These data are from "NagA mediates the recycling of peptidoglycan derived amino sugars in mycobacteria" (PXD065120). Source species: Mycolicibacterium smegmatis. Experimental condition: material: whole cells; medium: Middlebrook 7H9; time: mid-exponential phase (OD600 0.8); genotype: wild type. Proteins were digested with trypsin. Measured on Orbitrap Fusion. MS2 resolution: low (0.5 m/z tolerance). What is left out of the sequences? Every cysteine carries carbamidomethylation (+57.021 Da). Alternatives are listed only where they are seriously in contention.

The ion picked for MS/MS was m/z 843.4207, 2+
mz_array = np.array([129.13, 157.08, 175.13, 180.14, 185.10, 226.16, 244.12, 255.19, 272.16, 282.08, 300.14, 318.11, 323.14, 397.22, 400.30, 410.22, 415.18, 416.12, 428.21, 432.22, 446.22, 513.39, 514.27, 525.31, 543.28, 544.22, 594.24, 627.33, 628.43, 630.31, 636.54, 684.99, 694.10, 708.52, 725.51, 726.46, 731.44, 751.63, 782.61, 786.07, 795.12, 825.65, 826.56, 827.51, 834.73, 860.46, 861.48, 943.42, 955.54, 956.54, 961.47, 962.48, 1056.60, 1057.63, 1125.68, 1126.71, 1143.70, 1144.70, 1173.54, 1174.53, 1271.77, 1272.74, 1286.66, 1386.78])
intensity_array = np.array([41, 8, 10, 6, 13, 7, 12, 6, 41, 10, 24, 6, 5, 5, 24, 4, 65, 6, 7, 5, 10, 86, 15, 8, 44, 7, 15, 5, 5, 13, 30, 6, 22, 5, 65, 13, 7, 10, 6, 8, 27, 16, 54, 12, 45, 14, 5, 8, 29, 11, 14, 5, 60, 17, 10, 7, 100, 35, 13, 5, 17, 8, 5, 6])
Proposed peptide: PSDDKSTETPDIKPR [confident]
Modified residues: none | Monoisotopic mass: 1684.8268 Da | Mass error: +0.0 ppm | Intensity explained: 87% | Species: Mycolicibacterium smegmatis | Measured neutral mass: 1684.827 Da | Order taken from the database: K13-P14
What each peak is:
mz,ion
175.13,y1
185.10,b2
255.19,y2-NH3
272.16,y2 or a3
282.08,b3-H2O
300.14,b3
397.22,b4-H2O
400.30,y3
415.18,b4
416.12,b4 M+1
513.39,y4
514.27,y4 M+1
525.31,b5-H2O
543.28,b5
544.22,b5 M+1
628.43,y5
630.31,b6
636.54,y11++
684.99,y12-H2O++
694.10,y12++
708.52,y6-NH3
725.51,y6
726.46,y6 M+1
731.44,b7
751.63,y13++
786.07,y14-H2O++
795.12,y14++
826.56,y7
827.51,y7 M+1
834.73,parent-H2O++
860.46,b8
861.48,b8 M+1
943.42,b9-H2O
955.54,y8
956.54,y8 M+1
961.47,b9
962.48,b9 M+1
1056.60,y9
1057.63,y9 M+1
1125.68,y10-H2O
1143.70,y10
1144.70,y10 M+1
1173.54,b11
1174.53,b11 M+1
1271.77,y11
1272.74,y11 M+1
1286.66,b12
1386.78,y12